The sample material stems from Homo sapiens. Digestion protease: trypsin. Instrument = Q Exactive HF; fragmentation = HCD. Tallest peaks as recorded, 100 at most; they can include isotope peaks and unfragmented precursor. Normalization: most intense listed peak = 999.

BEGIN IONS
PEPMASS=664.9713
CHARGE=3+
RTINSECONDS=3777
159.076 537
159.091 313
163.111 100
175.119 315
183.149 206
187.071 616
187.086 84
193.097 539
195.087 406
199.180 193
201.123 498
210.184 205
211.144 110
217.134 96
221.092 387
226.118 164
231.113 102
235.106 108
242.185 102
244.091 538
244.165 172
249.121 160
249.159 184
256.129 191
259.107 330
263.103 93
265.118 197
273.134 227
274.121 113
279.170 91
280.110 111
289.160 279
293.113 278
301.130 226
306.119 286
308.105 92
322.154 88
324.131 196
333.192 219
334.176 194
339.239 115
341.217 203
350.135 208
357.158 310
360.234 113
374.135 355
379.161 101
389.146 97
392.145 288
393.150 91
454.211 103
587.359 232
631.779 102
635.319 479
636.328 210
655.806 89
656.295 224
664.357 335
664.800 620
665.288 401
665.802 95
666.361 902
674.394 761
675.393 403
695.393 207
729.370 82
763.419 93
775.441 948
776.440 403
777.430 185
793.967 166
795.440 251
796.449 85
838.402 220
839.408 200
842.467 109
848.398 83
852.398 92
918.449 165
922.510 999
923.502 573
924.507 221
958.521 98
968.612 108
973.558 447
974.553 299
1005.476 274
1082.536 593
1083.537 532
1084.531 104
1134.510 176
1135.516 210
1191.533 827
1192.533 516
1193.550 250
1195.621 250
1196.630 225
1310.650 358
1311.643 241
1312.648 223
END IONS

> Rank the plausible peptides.
* DAGYEFDIC[Carbamidomethyl]FTSVQK[Carbamidomethyl]R [0.90]

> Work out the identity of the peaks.
m/z 159.076: a2
m/z 175.119: y1
m/z 187.071: b2
m/z 244.091: b3
m/z 350.135: int(GYE)
m/z 360.234: y2
m/z 374.135: int(EFD-H2O)
m/z 389.146: b4-H2O
m/z 392.145: int(EFD)
m/z 393.150: int(EFD) 13C
m/z 587.359: y4
m/z 674.394: y5
m/z 675.393: y5 13C
m/z 775.441: y6
m/z 776.440: y6 13C
m/z 922.510: y7
m/z 1082.536: y8
m/z 1083.537: y8 13C
m/z 1195.621: y9
m/z 1196.630: y9 13C
m/z 1310.650: y10
m/z 1311.643: y10 13C
m/z 1312.648: y10 13C2

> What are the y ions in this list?
y1, y2, y4, y5, y6, y7, y8, y9 and y10.

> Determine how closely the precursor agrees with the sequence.
Theoretical m/z = 664.9755, thus error = -6.3 ppm.

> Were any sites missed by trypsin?
No site was missed.